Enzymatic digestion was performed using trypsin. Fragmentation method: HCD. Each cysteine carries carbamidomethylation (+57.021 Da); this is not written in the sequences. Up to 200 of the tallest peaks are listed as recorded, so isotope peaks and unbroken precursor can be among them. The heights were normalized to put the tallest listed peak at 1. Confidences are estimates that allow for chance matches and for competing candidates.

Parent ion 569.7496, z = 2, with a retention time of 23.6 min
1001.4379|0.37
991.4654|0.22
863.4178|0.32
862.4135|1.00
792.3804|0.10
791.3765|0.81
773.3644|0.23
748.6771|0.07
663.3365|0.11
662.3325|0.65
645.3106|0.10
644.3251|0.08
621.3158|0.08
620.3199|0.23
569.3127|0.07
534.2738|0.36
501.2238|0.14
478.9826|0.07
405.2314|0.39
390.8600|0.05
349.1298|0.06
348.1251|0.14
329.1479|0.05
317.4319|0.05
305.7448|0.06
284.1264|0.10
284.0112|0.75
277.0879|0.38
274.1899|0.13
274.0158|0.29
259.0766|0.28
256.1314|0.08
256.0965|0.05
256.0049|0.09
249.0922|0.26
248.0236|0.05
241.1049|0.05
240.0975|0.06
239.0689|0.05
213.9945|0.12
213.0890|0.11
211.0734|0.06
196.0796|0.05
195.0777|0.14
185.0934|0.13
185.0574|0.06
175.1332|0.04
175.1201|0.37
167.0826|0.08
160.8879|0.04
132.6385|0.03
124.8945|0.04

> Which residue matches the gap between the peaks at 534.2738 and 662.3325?
Gap of 128.0587 observed, consistent with residue mass 128.0586 for glutamine (Q).

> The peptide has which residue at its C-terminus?
Arginine, written R.

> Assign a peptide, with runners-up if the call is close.
1. M(+15.99)EAEQEMVR (99%)

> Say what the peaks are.
175.1201: y1, 213.0890: b2-CH4SO, 249.0922: a2, 259.0766: b2-H2O, 274.1899: y2, 277.0879: b2, 284.1264: b3-CH4SO, 329.1479: internal AEQ, 348.1251: b3, 349.1298: b3 M+1, 405.2314: y3, 534.2738: y4, 644.3251: y5-H2O, 645.3106: y5-NH3, 662.3325: y5, 663.3365: y5 M+1, 773.3644: y6-H2O, 791.3765: y6, 792.3804: y6 M+1, 862.4135: y7, 863.4178: y7 M+1, 991.4654: y8

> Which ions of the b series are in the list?
b2 and b3.

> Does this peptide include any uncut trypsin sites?
Missed cleavages: none.

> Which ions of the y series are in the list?
y1, y2, y3, y4, y5, y6, y7 and y8.

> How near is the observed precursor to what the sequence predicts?
Theoretical m/z = 569.7470, thus error = +4.6 ppm.